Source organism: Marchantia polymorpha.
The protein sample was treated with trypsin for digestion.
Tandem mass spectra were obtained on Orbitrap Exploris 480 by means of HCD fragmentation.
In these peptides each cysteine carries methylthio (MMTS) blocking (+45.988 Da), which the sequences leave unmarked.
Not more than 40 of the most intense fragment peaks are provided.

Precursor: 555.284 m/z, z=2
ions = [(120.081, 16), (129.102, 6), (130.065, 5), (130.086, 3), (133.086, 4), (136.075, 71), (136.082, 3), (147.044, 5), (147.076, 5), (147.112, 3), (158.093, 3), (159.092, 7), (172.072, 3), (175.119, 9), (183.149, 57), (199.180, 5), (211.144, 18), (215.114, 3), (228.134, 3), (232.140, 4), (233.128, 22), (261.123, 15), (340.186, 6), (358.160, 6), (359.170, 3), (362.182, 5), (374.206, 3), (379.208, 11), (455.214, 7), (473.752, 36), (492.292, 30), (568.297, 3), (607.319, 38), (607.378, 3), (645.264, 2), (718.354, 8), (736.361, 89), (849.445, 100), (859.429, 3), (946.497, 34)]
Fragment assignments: 175.119 y1, 232.140 y2, 379.208 y3, 492.292 y4, 607.319 y5, 736.361 y6, 849.445 y7, 946.497 y8, 473.752 y8++, 261.123 b2, 374.206 b3, 158.093 y1-NH3, 215.114 y2-NH3, 362.182 y3-NH3, 718.354 y6-H2O, 233.128 a2, 183.149 PL-CO internal, 211.144 PL internal, 340.186 PLE internal, 358.160 LED internal, 455.214 PLED internal, 568.297 PLEDL internal, 120.081 F immonium, 136.075 Y immonium
Sequences that fit: {"YPLEDLFGR": 0.99}
Mods: none | Molecular formula: C52H76N12O15 | Monoisotopic mass: 1108.5553 Da | Share of listed intensity explained: 90% | Source protein: Remorin C-terminal domain-containing protein (MARPO_0109s0057, A0A2R6WCS5) | Stretches of unproven order: none